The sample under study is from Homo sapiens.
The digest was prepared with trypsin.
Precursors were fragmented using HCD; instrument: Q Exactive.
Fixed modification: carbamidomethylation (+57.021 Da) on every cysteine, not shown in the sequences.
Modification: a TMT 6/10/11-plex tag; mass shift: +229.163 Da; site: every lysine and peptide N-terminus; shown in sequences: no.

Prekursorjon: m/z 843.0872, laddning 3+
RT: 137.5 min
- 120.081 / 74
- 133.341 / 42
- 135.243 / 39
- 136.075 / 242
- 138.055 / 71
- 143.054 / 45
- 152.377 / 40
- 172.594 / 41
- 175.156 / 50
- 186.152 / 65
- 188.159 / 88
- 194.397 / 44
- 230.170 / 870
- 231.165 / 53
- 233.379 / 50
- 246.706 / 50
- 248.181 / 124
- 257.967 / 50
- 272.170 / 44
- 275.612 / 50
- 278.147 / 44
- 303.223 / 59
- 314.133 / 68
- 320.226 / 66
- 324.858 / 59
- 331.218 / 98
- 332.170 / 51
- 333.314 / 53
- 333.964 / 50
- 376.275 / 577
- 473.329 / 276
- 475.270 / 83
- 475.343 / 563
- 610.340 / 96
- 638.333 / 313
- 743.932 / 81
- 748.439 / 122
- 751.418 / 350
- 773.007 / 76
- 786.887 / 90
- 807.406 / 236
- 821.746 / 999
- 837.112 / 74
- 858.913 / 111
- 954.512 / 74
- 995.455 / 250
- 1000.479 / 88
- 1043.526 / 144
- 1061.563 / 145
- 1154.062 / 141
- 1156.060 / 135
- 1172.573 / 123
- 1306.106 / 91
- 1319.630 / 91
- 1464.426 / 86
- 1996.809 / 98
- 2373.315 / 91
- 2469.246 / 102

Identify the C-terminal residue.
K, that is, lysine.

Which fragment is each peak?
y1 +K 376.28, y2 +V 475.34, y5 +GTD 748.44, y8 +PTD 1061.56, b1 +T 331.22, b3 +GS 475.27, b4 +Y 638.33, b5 +I 751.42, b7 +YE 1043.53, b8 +E 1172.57, b9 +F 1319.63, a1 303.22, a4 610.34, precursor-CH4SO+++ 821.75, internal PTD 314.13, Imm-F 120.08, Imm-Y 136.08, intact tag 230.17

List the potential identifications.
- TGSYIYEEFM[Oxidation]PTDGTDVK, probability 0.90